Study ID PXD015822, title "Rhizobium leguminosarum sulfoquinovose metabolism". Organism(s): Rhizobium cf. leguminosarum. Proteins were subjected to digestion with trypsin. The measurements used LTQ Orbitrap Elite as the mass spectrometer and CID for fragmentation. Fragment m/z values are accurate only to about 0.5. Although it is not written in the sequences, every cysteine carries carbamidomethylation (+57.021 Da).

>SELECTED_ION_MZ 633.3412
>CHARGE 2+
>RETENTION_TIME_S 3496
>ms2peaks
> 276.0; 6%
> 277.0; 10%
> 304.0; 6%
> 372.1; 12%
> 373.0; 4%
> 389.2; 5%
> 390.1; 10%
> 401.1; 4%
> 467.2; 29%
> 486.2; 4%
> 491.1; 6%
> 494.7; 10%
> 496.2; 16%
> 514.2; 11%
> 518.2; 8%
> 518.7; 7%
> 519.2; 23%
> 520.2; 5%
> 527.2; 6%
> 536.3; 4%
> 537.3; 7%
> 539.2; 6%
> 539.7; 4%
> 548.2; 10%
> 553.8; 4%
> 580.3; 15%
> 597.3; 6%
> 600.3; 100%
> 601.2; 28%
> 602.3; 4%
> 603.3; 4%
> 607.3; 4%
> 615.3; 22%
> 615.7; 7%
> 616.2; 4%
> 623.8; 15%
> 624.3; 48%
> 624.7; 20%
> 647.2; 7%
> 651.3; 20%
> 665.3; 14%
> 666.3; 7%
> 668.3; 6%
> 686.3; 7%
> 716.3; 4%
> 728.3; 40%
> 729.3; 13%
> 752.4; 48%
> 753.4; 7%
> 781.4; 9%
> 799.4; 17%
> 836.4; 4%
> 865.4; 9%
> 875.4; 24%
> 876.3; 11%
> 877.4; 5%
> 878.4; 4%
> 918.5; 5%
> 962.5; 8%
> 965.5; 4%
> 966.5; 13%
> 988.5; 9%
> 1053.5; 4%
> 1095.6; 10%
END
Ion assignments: 304.0 is y(2), 401.1 is b(4), 467.2 is y(3), 496.2 is b(5)-H2O, 514.2 is b(5), 548.2 is y(9)²⁺, 580.3 is y(4), 597.3 is b(6)-H2O, 615.3 is b(6), 624.3 is p-H2O²⁺, 651.3 is y(5), 668.3 is b(7)-H2O, 686.3 is b(7), 752.4 is y(6), 753.4 is y(6) 13C, 781.4 is b(8)-H2O, 799.4 is b(8), 865.4 is y(7), 962.5 is b(9), 966.5 is y(8), 1095.6 is y(9)
Plausible peptides:
1. AVETLTALYER [very high]
Chemical formula: C56H92N14O19; Theoretical neutral mass: 1264.6663 Da; Backbone bonds with an ion: 8 of 10; Observed mass: 1264.668 Da; Stretches of unproven order: A1-V2, E10-R11